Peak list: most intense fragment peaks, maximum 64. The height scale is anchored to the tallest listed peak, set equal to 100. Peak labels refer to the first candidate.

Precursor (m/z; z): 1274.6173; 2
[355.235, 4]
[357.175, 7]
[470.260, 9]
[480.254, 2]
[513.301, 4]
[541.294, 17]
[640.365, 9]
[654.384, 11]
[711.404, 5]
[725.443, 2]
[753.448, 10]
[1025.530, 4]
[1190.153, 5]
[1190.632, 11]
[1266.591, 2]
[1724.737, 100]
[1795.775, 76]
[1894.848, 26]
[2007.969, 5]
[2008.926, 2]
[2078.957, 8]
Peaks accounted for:
480.254 → y(4)
1266.591 → y(11)
1724.737 → y(15)
1795.775 → y(16) +A
1894.848 → y(17) +V
2078.957 → y(19) +AL
357.175 → b(4)
470.260 → b(5) +I
541.294 → b(6) +A
654.384 → b(7) +L
753.448 → b(8) +V
513.301 → a(6)
355.235 → internal GIAL
Proposed sequence: LADGIALVAPMDDEQGEETIFSAR
Match confidence: 0.90
Elemental formula: C109H174N28O40S | Theoretical neutral mass: 2547.2163 Da | Precursor error: +1.5 ppm | Share of listed intensity explained: 87% | Backbone bonds with an ion: 8 of 23 | Protein match: UvrABC system protein A (uvrA, Q88QK7) | Position in protein: 227-250 | Taxon: Pseudomonas putida | Residues the ladder does not order: L1-G4, P10-D13, E14-I20, F21-R24

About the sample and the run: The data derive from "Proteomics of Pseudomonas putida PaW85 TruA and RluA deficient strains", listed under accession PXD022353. The sample was prepared from Pseudomonas putida KT2440. Sample conditions: strain: PaW85 (KT2440 isogenic); material: whole cells; genotype: truA deletion; medium: M9 glucose + casamino acids; time: mid-log phase. Digestion enzyme: trypsin. Data acquired on LTQ Orbitrap XL.